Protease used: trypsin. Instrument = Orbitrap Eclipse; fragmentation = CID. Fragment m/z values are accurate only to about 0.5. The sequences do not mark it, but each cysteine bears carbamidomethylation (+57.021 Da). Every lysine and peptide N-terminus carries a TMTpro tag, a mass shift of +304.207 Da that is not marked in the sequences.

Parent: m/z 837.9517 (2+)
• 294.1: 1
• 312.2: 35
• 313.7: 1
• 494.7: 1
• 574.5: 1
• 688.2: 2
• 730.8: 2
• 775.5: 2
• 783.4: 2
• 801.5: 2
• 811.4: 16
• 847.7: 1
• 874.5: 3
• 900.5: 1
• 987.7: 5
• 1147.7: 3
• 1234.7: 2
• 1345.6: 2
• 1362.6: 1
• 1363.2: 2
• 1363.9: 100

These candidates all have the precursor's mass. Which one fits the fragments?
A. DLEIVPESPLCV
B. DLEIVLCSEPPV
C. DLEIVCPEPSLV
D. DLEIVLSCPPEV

B. Looking at matched b and y ions, we get 4 for A, 10 for B, 4 for C and 7 for D.

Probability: 99%
Marked peaks: [(312.2, "y3"), (688.2, "y6"), (775.5, "b4"), (801.5, "y7"), (874.5, "b5"), (900.5, "y8"), (987.7, "b6"), (1147.7, "b7"), (1234.7, "b8"), (1345.6, "b9-H2O"), (1363.9, "b9")]